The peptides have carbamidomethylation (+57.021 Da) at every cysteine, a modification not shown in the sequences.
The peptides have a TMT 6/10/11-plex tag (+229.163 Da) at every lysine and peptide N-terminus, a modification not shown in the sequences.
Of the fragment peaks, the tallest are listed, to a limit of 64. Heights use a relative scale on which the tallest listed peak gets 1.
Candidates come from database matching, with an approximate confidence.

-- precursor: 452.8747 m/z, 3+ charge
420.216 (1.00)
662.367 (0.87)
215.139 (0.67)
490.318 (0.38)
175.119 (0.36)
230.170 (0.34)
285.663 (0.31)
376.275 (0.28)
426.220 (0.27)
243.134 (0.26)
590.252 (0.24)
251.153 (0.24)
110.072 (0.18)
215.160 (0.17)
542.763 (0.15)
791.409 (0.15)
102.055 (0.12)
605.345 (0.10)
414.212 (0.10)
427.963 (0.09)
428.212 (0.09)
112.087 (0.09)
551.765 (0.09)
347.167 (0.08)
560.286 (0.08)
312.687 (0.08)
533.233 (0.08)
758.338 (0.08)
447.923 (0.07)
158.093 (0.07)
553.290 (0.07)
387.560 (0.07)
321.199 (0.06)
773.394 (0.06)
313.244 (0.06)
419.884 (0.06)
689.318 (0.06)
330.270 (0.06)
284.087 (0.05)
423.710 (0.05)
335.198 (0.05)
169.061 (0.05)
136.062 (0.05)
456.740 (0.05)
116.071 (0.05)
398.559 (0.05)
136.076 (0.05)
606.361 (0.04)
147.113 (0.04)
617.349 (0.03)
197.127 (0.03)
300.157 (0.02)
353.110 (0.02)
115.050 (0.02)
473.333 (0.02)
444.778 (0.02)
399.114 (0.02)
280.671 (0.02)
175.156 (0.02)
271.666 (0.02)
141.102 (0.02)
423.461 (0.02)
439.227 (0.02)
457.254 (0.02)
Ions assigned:
175.12: y1 +R
347.17: y3 +GD
533.23: y5 +GE
590.25: y6 +G
689.32: y7 +V
251.15: b2²⁺ +RD
158.09: y1-NH3
758.34: y8-H3PO4
285.66: b3-H3PO4²⁺
335.20: b4-H3PO4²⁺
456.74: b7-H3PO4²⁺
542.76: b9-H3PO4²⁺
420.22: precursor-H3PO4³⁺
102.06: E immonium
112.09: R-NH3 immonium
230.17: tag ion
Best hit: RDS[Phospho]VGGEGDR [confident]
Mods: phosphorylation on S3
Bond coverage: 6 of 9
Protein match: Acetyl-coenzyme A transporter 1 (Slc33a1, Q99J27)
Residues: 40-49
Organism: Mus musculus
Observed mass: 1355.602 Da

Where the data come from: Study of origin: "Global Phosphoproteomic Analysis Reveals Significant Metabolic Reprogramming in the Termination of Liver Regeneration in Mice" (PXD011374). Sample species: Mus musculus. Sample conditions: material: liver; extract: phosphopeptides (IMAC enrichment). Digestion enzyme: trypsin. Precursors were fragmented using HCD; instrument: Q Exactive Plus.